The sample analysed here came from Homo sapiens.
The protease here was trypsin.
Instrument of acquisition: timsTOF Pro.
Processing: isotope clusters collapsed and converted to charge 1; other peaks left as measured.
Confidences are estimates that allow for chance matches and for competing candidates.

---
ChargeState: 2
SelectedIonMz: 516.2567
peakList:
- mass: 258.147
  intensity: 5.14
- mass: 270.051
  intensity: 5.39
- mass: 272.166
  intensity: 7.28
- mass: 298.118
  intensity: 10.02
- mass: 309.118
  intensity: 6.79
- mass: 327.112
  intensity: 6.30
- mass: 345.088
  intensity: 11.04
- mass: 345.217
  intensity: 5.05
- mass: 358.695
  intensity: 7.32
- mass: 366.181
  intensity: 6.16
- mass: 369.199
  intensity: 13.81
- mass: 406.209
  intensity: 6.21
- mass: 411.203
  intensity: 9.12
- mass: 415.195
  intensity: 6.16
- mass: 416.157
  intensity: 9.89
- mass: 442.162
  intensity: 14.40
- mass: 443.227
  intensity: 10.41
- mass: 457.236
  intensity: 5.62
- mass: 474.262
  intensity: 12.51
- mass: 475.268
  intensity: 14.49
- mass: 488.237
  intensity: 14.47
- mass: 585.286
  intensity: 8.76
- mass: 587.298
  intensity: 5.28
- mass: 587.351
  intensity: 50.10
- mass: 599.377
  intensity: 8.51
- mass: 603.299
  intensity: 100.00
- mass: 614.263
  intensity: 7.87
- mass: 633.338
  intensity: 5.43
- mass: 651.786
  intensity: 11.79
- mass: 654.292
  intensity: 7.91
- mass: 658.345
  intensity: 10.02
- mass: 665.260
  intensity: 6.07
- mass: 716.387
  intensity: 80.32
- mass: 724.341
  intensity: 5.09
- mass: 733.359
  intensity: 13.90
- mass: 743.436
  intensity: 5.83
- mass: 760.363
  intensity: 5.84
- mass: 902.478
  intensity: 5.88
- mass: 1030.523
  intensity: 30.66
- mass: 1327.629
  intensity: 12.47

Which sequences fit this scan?
EWISFGHR, probable; else EWLSFGHR, unlikely
The I/L forms fit the peaks equally well.

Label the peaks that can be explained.
298.118 (b2-H2O) | 358.695 (y6^2+) | 369.199 (y3) | 411.203 (b3-H2O) | 443.227 (y7-NH3^2+) | 585.286 (y5-H2O) | 603.299 (y5) | 716.387 (y6)

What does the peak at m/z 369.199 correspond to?
m/z 369.199 is assigned as y3, that is, the last 3 residues (GHR), charge 1+.

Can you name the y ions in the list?
y3, y5 and y6.

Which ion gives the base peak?
That's y5 at m/z 603.299, in other words the last 5 residues (SFGHR), charge 1+.

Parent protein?
Phosphatidylinositol-3-phosphate phosphatase MTMR1 (MTMR1, Q13613), residues 473 to 480 (other genes whose proteins hold it: 2).